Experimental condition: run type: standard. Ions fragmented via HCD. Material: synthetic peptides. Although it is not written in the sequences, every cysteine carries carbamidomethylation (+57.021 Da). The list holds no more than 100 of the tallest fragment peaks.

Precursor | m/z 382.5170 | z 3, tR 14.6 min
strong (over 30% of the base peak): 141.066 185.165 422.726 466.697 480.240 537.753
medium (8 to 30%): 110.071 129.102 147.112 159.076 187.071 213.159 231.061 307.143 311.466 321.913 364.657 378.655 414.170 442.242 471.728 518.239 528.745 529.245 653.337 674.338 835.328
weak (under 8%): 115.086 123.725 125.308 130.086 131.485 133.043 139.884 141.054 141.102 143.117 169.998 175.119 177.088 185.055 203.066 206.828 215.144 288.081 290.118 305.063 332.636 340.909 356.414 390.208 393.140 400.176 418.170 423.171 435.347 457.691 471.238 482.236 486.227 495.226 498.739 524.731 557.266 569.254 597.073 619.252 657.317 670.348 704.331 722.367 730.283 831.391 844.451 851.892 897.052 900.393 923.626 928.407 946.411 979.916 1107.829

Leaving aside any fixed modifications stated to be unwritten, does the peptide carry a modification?
No, none to report.

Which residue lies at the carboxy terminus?
The residue is lysine (K).

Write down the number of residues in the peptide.
10 residues.

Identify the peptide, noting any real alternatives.
ADDGLRPNCK [confident]

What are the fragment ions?
  129.102 y1-18
  130.086 y1-17
  133.043 imm. C(cam)
  147.112 y1
  159.076 a2
  187.071 b2
  203.066 int DD-28
  231.061 int DD
  288.081 int DDG
  290.118 y2-17
  307.143 y2
  422.726 y7^2+
  442.242 int DGLR
  471.238 y8-18^2+
  471.728 y8-17^2+
  480.240 y8^2+
  518.239 y4
  528.745 y9-18^2+
  529.245 y9-17^2+
  537.753 y9^2+
  657.317 y5-17
  674.338 y5
  844.451 y7

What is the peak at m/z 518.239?
m/z 518.239 is identified as y4, representing the last 4 residues (PNCK), charge 1+.

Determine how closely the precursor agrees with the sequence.
The calculated value is m/z 382.5171, and the resulting error is -0.3 ppm.

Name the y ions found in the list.
y1, y2, y4, y5, y7, y8 and y9.

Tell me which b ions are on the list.
b2.